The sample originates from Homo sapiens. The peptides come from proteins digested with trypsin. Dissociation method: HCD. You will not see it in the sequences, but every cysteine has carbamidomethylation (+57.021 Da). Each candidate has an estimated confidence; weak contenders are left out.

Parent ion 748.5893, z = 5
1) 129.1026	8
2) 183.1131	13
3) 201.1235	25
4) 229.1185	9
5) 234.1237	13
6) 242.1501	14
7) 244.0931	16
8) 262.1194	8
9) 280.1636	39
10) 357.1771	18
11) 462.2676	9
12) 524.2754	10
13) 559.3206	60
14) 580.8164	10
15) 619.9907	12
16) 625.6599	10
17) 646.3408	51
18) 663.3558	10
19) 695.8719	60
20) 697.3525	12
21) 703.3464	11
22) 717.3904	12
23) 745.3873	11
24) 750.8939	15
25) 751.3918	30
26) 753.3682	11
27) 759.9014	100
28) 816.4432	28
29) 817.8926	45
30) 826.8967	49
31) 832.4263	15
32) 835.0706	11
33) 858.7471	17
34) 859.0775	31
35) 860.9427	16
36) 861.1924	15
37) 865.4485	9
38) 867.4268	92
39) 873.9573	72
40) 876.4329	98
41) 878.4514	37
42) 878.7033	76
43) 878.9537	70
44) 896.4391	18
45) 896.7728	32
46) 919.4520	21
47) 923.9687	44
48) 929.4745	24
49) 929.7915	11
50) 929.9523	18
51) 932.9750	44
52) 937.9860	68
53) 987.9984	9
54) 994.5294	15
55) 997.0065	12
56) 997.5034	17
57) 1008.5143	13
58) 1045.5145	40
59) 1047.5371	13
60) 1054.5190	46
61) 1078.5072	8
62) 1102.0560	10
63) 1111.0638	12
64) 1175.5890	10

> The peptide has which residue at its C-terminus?
It is arginine (R).

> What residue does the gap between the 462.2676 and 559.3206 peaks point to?
Gap: 97.0530 | Match: proline (P) | Residue mass: 97.0528

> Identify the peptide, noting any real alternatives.
1) EVADEVTRPRPSGEEVLQDIQVMLKSDASPSSIR, 99%

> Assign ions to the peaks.
a2 = 201.1235, b2 = 229.1185, int. LQ = 242.1501, int. QD = 244.0931, y5++ = 280.1636, int. LQD = 357.1771, y4 = 462.2676, y10++ = 524.2754, y5 = 559.3206, y11++ = 580.8164, y17+++ = 625.6599, y18+++ = 663.3558, y13++ = 695.8719, b19+++ = 703.3464, y7 = 717.3904, y14-H2O++ = 750.8939, y14-NH3++ = 751.3918, b14-H2O++ = 753.3682, y14++ = 759.9014, y15++ = 816.4432, b15-H2O++ = 817.8926, b15++ = 826.8967, y16-NH3++ = 865.4485, b16-H2O++ = 867.4268, y16++ = 873.9573, b16++ = 876.4329, y9 = 919.4520, b17-H2O++ = 923.9687, y17-NH3++ = 929.4745, b17++ = 932.9750, y17++ = 937.9860, b18-H2O++ = 987.9984, y18++ = 994.5294, b18++ = 997.0065, b9 = 997.5034, b19-H2O++ = 1045.5145, y10 = 1047.5371, b19++ = 1054.5190, b20-H2O++ = 1102.0560, b20++ = 1111.0638

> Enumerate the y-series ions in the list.
y4, y5, y7, y9, y10, y11, y13, y14, y15, y16, y17 and y18.